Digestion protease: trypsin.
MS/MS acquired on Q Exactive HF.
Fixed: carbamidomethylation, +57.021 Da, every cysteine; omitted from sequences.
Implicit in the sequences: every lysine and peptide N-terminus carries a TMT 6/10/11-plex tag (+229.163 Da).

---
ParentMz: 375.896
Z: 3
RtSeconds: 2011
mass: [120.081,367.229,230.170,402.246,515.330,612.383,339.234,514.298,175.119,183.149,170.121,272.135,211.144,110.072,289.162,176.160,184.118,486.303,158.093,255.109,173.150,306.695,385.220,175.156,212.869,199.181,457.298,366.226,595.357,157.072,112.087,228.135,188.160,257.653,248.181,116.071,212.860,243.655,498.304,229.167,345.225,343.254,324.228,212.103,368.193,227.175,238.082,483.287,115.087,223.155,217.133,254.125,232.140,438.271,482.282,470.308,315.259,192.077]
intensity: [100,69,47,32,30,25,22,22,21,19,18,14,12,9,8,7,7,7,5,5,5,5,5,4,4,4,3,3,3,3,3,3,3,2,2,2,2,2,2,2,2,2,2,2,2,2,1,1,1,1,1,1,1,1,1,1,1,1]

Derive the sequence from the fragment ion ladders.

The precursor is at m/z 375.896, its charge is 3+, and its neutral mass is 1124.666 Da.

y ladder, read from the C-terminal end, beginning with water plus a proton (19.018):
y1 175.119: +156.101 = R
y2 289.162: +114.043 = N
y3 402.246: +113.084 = L/I
y4 515.330: +113.084 = L/I
y5 612.383: +97.053 = P
From the final y ion to the whole peptide (MH+): 513.29 = perhaps F + H, after taking off the terminal +229.16 (order unknown)

Here is the b series, read from the N-terminus and starting from a proton (1.007):
b1 367.229: +366.222 = H with the terminal +229.16
b2 514.298: +147.069 = F

Match: HFPLINR, calculated mass 1124.666 Da. Telling L from I takes more than these masses.

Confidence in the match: 99%
Labelled peaks: 175.119: y1 +R | 289.162: y2 +N | 402.246: y3 +I | 515.330: y4 +L | 612.383: y5 +P | 306.695: y5++ | 367.229: b1 +H | 184.118: b1++ | 514.298: b2 +F | 257.653: b2++ | 158.093: y1-NH3 | 272.135: y2-NH3 | 385.220: y3-NH3 | 498.304: y4-NH3 | 595.357: y5-NH3 | 339.234: a1 | 486.303: a2 | 183.149: internal-PL-CO | 199.181: internal-LI-CO | 211.144: internal-PL | 227.175: internal-LI | 228.135: internal-IN | 324.228: internal-PLI | 438.271: internal-PLIN | 110.072: immonium H | 112.087: immonium R-NH3 | 120.081: immonium F | 230.170: whole tag